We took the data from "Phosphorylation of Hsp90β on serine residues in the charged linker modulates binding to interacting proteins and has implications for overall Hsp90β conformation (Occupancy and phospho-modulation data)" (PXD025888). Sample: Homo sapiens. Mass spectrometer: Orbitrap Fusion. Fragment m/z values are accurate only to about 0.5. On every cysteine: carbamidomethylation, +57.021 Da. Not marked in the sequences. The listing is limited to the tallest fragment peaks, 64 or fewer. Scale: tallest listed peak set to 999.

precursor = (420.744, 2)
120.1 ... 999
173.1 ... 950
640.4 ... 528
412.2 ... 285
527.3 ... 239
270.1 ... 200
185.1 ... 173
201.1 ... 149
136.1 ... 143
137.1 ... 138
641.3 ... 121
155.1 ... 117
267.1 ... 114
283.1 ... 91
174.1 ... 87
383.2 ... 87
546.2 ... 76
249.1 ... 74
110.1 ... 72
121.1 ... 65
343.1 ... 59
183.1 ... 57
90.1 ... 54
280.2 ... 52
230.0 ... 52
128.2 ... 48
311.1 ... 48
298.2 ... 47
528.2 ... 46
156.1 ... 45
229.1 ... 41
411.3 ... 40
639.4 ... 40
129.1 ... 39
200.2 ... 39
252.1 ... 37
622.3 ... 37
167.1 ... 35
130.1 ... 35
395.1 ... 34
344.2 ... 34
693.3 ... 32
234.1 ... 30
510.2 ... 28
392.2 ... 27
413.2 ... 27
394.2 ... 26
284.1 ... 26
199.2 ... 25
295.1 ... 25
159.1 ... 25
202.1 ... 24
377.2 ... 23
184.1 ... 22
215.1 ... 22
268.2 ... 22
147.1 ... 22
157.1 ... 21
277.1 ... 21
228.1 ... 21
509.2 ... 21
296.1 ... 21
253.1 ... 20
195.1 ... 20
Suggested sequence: SLLDNLR[+10.0083] (prob. 0.99)
Mods: a heavy SILAC label on R7 | Elemental formula: C29[13C]6H63N7[15N]4O12 | Matched intensity: 46% | Bond coverage: 5 of 6 | Protein's organism: Homo sapiens | Precursor neutral mass: 839.473 Da | Residues whose order the peaks leave open: S1-L2
Fragment ions: y1-18 at 167.1 | a2 at 173.1 | b2-18 at 183.1 | y1 at 185.1 | b2 at 201.1 | y2-18 at 280.2 | y2 at 298.2 | y3-18 at 394.2 | y3 at 412.2 | y3 M+1 at 413.2 | y4-18 at 509.2 | y4-17 at 510.2 | y4 at 527.3 | y4 M+1 at 528.2 | y5-18 at 622.3 | b6-17 at 639.4 | y5 at 640.4 | y5 M+1 at 641.3